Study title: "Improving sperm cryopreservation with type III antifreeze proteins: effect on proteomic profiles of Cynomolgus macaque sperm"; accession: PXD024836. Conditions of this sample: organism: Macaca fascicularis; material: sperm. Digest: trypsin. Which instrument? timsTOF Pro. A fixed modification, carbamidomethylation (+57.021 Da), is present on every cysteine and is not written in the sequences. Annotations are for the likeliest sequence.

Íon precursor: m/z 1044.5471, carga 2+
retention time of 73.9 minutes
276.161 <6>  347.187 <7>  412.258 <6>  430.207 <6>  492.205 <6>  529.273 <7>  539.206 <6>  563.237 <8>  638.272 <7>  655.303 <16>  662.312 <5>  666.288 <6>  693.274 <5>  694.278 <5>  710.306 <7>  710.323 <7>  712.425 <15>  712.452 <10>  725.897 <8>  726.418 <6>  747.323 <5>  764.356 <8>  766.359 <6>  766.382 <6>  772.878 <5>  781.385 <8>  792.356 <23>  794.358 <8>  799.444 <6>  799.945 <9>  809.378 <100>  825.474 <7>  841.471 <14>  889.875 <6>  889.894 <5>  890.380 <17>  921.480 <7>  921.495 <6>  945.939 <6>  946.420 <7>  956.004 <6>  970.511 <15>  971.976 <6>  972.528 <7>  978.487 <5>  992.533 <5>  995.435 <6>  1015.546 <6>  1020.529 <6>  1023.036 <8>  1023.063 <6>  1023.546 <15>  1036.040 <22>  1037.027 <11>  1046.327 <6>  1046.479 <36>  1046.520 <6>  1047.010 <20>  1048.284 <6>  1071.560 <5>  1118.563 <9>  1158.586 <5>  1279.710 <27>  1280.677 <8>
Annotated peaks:
m/z 712.43: y6
m/z 841.47: y7
m/z 970.51: y8
m/z 1279.71: y11
m/z 725.90: y12^2+
m/z 799.44: y13^2+
m/z 921.48: y15^2+
m/z 638.27: b5
m/z 809.38: b6
m/z 1118.56: b9
m/z 792.36: b6-17
m/z 781.39: a6
m/z 1036.04: prec-17^2+
m/z 539.21: internal-FDEF
m/z 563.24: internal-DEFK[Carbamyl]
m/z 799.95: y13^2+ isotope
Possible sequences:
#1 VFDEFK[Carbamyl]PLVEEPQNLIK	0.40